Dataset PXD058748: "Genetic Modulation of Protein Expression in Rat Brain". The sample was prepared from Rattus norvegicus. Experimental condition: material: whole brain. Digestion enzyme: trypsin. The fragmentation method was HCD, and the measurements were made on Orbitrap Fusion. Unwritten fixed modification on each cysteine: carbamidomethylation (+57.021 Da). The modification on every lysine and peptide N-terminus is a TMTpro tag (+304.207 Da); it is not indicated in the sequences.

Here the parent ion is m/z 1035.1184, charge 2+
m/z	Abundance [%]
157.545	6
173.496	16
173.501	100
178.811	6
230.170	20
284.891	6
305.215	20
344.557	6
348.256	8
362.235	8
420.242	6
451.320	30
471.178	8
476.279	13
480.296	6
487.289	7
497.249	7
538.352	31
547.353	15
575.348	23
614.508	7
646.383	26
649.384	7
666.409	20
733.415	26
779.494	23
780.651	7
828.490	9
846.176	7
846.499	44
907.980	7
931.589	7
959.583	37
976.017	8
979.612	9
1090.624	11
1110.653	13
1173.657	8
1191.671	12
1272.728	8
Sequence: GNVASLIMTVLQSK (very high, 99%)
Mods: only the fixed ones; Elemental formula: C79[13C]14H163N19[15N]4O26S; Share of listed intensity explained: 63%; Bond coverage: 13 of 13; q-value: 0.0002
Peak annotations: b6 = 846.499, b7 = 959.583, y2 = 538.352, y1 = 451.320, b5 = 733.415, b4 = 646.383, y4 = 779.494, b3 = 575.348, tag ion = 305.215, y3 = 666.409, a3 = 547.353, y7 = 1110.653, b2 = 476.279, b9 = 1191.671, b8 = 1090.624, y6 = 979.612, b6-H2O = 828.490, b1 = 362.235, b10-H2O = 1272.728, b9-H2O = 1173.657, a7 = 931.589, y3-NH3 = 649.384